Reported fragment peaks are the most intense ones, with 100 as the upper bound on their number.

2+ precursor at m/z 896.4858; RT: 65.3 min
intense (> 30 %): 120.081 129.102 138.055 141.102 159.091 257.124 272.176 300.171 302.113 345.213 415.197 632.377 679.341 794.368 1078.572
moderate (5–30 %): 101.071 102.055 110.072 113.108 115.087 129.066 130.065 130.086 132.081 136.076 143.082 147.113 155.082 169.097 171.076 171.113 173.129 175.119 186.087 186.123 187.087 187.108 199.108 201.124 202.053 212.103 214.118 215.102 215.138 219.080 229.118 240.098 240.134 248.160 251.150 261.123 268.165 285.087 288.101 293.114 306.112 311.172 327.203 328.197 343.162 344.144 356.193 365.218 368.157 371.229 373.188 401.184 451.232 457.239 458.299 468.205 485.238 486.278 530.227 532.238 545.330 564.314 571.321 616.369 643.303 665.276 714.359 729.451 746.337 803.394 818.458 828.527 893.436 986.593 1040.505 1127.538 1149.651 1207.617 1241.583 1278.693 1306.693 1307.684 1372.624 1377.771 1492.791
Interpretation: IWDVEYGTVIASIPTK (confident)
Intensity explained: 36%
Cleavages seen: 13 of 15
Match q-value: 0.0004
Protein match: Eukaryotic translation initiation factor 3 subunit I (eIF3i, O02195)
Measured neutral mass: 1790.957 Da
Peak labels:
| m/z | ion |
|---|---|
| 345.213 | y3 |
| 415.197 | b3 |
| 300.171 | b2 |
| 272.176 | a2 |
| 129.102 | y1-18 |
| 159.091 | imm. W |
| 986.593 | y10 |
| 401.184 | int(WDV) |
| 147.113 | y1 |
| 1149.651 | y11 |
| 136.076 | imm. Y |
| 616.369 | y6 |
| 1278.693 | y12 |
| 344.144 | int(DVE) |
| 248.160 | y2 |
| 729.451 | y7 |
| 545.330 | y5 |
| 458.299 | y4 |
| 530.227 | int(WDVE) |
| 1492.791 | y14 |
| 102.055 | imm. E |
| 327.203 | y3-18 |
| 130.086 | y1-17 |
| 1377.771 | y13 |
| 643.303 | b5 |
| 371.229 | int(GTVI) |
| 828.527 | y8 |
Probably mixed in: AANVEVEPYWPGLFAK, charge 2, m/z 895.96; its peaks: b2 143.082, b3 257.124, b4 356.193, y3 365.218, b5 485.238, y6 632.377, y7 818.458, y9 1078.572, y10 1207.617, y11 1306.693

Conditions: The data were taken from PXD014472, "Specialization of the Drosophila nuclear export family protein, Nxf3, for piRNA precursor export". Material from Drosophila melanogaster was analysed. Experimental condition: strain: w1118; material: ovary; genotype: wild type (control); time: 3-5 days old; treatment: Nxf3 immunoprecipitation; extract: anti-Nxf3 immunoprecipitate, on-bead trypsin digest. Protein digestion was performed with trypsin. Setup: Q Exactive HF, HCD.